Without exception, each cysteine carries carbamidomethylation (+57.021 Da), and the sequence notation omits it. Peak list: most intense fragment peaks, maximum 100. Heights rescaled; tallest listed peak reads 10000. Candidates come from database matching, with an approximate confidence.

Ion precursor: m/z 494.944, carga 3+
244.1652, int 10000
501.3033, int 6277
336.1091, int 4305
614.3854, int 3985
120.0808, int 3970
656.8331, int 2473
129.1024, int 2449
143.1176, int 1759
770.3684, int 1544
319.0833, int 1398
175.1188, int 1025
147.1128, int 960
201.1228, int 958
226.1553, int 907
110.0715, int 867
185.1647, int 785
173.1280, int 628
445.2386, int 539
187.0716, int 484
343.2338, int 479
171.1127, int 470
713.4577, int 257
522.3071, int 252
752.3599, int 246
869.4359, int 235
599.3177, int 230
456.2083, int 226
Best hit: VTNPATGEVIGTVPK, low or VTNPATGEVLGTVPK, low
I/L variants: identical fragment masses.
Precursor neutral mass: 1481.810 Da
Interpreted peaks for the first candidate: y2+ = 244.1652, y5+ = 501.3033, y6+ = 614.3854, y1-H2O+ = 129.1024, internal IG-CO = 143.1176, b8+ = 770.3684, y1+ = 147.1128, b2+ = 201.1228, y2-H2O+ = 226.1553, a2+ = 173.1280, internal GE = 187.0716, y3+ = 343.2338, internal IG = 171.1127, y7+ = 713.4577, b8-H2O+ = 752.3599, b9+ = 869.4359, internal PATGE = 456.2083

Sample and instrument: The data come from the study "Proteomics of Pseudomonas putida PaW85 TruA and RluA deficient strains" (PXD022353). Taxon: Pseudomonas putida KT2440. The sample: strain: PaW85 (KT2440 isogenic); material: whole cells; genotype: rluA deletion; medium: M9 glucose + casamino acids; time: mid-log phase. Digestion protease: trypsin. Measurements were performed with LTQ Orbitrap XL as the instrument.